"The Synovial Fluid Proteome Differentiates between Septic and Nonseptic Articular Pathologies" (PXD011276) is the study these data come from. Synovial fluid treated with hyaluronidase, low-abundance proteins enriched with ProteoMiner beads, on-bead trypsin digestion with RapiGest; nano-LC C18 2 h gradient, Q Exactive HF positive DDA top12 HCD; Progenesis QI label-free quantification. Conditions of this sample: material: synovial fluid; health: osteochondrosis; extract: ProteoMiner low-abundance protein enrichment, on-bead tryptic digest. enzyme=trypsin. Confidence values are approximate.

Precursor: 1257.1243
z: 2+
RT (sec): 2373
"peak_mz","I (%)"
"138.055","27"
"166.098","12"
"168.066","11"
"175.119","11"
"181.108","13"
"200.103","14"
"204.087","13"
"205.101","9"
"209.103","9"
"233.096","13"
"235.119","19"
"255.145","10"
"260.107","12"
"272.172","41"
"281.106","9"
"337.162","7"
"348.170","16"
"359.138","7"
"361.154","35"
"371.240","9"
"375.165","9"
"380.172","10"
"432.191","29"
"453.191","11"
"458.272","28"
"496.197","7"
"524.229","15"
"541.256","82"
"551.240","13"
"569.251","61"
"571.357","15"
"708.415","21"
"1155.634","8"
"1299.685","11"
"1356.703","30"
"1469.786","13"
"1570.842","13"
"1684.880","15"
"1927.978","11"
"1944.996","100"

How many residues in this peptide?
It contains 23 residues.

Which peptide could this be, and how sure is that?
TMQAHPYNTLGGSGNYLHLSVPR
P(correct): 99%

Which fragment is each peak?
{"y(1)": 175.119, "internal AH-CO": 181.108, "internal QA": 200.103, "a(2)": 205.101, "internal AH": 209.103, "b(2)": 233.096, "internal HP": 235.119, "y(2)-NH3": 255.145, "internal MQ": 260.107, "y(2)": 272.172, "internal QAH": 337.162, "b(3)": 361.154, "y(3)": 371.240, "internal PYN": 375.165, "b(4)": 432.191, "y(4)": 458.272, "a(5)": 541.256, "b(5)-H2O": 551.240, "b(5)": 569.251, "y(5)": 571.357, "y(6)": 708.415, "y(10)": 1155.634, "y(12)": 1299.685, "y(13)": 1356.703, "y(14)": 1469.786, "y(15)": 1570.842, "y(16)": 1684.880, "y(18)-NH3": 1927.978, "y(18)": 1944.996}

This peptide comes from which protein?
Complement C3 (C3, A0A9L0RG95), residues 512 to 534.

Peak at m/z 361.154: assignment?
Peak at m/z 361.154, assigned b(3): the first 3 residues (TMQ), charge 1+.

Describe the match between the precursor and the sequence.
m/z (calc) = 1257.1213; error = +2.4 ppm.